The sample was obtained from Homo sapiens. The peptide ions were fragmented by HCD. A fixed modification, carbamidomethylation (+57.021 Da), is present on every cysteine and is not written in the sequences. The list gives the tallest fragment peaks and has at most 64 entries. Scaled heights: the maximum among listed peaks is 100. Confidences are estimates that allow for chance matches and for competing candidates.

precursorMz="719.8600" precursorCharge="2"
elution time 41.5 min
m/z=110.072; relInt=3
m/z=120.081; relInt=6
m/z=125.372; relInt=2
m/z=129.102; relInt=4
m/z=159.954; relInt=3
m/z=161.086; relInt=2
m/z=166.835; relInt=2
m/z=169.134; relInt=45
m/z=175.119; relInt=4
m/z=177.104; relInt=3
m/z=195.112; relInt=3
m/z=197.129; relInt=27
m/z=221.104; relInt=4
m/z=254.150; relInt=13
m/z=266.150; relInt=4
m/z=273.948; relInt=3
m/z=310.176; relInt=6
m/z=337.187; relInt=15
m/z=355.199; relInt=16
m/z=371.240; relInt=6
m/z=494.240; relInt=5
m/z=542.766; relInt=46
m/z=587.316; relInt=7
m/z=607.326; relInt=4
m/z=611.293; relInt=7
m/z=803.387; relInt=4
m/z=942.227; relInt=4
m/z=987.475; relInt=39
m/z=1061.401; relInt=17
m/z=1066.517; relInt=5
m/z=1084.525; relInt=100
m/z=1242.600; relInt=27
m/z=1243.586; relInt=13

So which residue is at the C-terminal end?
R, that is, arginine.

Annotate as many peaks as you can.
m/z 169.13: a2
m/z 175.12: y1
m/z 195.11: internal-PP
m/z 197.13: b2
m/z 254.15: b3
m/z 337.19: b4-H2O
m/z 355.20: b4
m/z 371.24: y3
m/z 494.24: y9++
m/z 542.77: y10++
m/z 587.32: y5
m/z 803.39: y7
m/z 987.48: y9
m/z 1066.52: y10-H2O
m/z 1084.53: y10
m/z 1242.60: y12

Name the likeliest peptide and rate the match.
  PVGTPPSSESEPVR, probability 0.99